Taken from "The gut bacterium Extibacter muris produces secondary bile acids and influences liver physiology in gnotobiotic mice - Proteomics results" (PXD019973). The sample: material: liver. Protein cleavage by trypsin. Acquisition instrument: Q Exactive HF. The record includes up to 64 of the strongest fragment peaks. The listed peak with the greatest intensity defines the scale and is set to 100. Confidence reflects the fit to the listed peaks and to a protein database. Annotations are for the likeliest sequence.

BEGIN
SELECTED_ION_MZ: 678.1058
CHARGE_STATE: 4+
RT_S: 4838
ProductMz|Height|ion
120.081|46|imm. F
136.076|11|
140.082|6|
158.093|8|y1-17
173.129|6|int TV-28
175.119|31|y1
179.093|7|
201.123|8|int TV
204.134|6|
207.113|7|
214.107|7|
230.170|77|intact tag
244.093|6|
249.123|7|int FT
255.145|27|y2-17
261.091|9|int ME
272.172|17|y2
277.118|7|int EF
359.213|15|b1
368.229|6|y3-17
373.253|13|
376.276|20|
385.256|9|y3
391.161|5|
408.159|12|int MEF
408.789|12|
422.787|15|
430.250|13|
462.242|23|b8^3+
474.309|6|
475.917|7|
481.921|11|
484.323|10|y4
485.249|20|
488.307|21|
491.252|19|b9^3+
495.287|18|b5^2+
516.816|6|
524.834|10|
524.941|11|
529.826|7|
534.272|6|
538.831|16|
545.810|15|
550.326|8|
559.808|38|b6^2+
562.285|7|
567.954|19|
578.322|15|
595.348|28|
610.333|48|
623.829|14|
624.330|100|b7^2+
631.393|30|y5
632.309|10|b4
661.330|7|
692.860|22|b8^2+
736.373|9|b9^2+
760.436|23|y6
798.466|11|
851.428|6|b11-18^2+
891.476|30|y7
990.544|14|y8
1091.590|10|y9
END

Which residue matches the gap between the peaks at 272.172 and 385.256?
The spacing of 113.084 matches leucine or isoleucine (L/I), whose residue mass is 113.084.

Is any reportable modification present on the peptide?
Yes. On the peptide: a TMT 6/10/11-plex tag on the N-terminus and a TMT 6/10/11-plex tag on K5.

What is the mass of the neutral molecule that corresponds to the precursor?
Neutral mass = 4 × (m/z − 1.00728) = 2708.394 Da.

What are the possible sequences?
  (tmt)-ESGEK(tmt)EEHSFTVMEFVLPR (firm, 99%)

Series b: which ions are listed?
b1, b4, b5, b6, b7, b8 and b9.

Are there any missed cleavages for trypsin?
The peptide has 1, after K5.

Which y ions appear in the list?
y1, y2, y3, y4, y5, y6, y7, y8 and y9.